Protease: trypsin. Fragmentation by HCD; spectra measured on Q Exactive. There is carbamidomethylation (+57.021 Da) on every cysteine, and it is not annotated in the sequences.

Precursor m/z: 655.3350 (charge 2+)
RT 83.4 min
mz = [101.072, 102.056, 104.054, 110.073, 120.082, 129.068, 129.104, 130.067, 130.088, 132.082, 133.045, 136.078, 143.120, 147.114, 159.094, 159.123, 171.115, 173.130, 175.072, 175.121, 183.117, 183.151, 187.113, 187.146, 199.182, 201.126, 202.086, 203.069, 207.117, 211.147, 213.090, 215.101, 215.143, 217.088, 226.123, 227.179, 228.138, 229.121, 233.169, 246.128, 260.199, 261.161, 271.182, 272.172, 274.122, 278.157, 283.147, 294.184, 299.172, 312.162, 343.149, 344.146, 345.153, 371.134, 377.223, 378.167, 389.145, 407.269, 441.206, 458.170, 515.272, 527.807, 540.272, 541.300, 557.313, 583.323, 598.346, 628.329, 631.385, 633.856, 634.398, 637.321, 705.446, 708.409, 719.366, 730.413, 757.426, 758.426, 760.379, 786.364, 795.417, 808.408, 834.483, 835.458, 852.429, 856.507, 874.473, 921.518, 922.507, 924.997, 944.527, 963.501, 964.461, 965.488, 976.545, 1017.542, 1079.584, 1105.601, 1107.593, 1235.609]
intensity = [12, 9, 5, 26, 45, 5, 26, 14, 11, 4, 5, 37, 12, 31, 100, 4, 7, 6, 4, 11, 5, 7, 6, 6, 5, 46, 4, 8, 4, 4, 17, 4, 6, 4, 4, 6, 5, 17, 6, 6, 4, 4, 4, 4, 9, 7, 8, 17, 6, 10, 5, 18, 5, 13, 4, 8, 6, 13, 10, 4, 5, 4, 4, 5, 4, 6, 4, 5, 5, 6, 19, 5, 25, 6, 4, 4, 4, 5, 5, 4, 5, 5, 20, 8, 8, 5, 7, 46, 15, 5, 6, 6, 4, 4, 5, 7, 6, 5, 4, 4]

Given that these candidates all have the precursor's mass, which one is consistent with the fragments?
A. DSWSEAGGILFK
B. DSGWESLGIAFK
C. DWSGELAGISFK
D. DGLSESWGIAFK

Candidate A, DSWSEAGGILFK. Ion types: b and y; matched: 9 for A, 4 for B, 4 for C and 2 for D.

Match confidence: 0.99
Fragment matches: 159.094 is imm W, 921.518 is y9, 120.082 is imm F, 147.114 is y1, 129.104 is y1-H2O, 834.483 is y8, 634.398 is y6, 294.184 is y2, 407.269 is y3, 371.134 is b3-H2O, 130.088 is y1-NH3, 102.056 is imm E, 203.069 is b2, 299.172 is internal AGGI, 389.145 is b3, 228.138 is internal GGI, 1107.593 is y10, 458.170 is b4-H2O, 175.072 is a2